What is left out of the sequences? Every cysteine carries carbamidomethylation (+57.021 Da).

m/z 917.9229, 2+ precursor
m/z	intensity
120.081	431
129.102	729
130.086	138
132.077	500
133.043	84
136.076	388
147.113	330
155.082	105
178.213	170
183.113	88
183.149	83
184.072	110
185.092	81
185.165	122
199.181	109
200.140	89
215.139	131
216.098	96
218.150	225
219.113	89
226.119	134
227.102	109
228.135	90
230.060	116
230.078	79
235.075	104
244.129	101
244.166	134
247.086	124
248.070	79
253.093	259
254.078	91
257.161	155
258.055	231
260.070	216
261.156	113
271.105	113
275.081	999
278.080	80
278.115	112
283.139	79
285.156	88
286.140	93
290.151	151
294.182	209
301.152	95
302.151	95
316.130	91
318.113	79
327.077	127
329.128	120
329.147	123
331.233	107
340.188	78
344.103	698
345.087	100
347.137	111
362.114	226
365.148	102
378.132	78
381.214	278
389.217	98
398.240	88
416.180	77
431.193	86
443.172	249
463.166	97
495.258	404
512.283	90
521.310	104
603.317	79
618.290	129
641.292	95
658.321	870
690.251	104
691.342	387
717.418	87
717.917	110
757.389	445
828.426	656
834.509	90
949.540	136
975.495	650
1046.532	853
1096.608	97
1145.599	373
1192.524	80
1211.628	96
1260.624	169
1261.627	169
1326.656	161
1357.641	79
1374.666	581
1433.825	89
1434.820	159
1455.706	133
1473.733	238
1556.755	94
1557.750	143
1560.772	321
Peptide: NCSVNDVAFAVYNSFK (prob. 99%)
Modified residues: only the fixed ones; Calculated mass: 1833.8356 Da; Mass error: -2.4 ppm; Explained intensity: 65%; Neutral mass: 1833.831 Da; Stretches of unproven order: N1-C2
Fragment assignments: {"275.081": "b2", "658.321": "y5", "1046.532": "y9", "129.102": "y1-H2O", "344.103": "b3-H2O", "828.426": "y7", "975.495": "y8", "1374.666": "y12", "757.389": "y6", "120.081": "imm(F)", "495.258": "y4", "136.076": "imm(Y)", "1145.599": "y10", "147.113": "y1", "1560.772": "y14", "381.214": "y3", "443.172": "b4-H2O", "1473.733": "y13", "258.055": "b2-NH3", "362.114": "b3", "294.182": "y2", "1261.627": "y11 iso1", "1260.624": "y11", "290.151": "internal AFA", "130.086": "y1-NH3", "247.086": "a2", "329.147": "internal VND", "329.128": "internal CSV-H2O", "230.060": "internal CS-H2O", "278.115": "internal YN", "347.137": "internal CSV", "690.251": "b6", "365.148": "internal YNS", "345.087": "b3-NH3", "389.217": "internal VAFA", "641.292": "y5-NH3", "301.152": "internal SVN", "286.140": "internal DVA", "219.113": "internal AF", "133.043": "imm(C(cam))", "1357.641": "y12-NH3", "230.078": "internal ND", "248.070": "internal CS", "283.139": "internal SVN-H2O", "416.180": "internal SVND"}

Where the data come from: This sample is of Borreliella burgdorferi origin. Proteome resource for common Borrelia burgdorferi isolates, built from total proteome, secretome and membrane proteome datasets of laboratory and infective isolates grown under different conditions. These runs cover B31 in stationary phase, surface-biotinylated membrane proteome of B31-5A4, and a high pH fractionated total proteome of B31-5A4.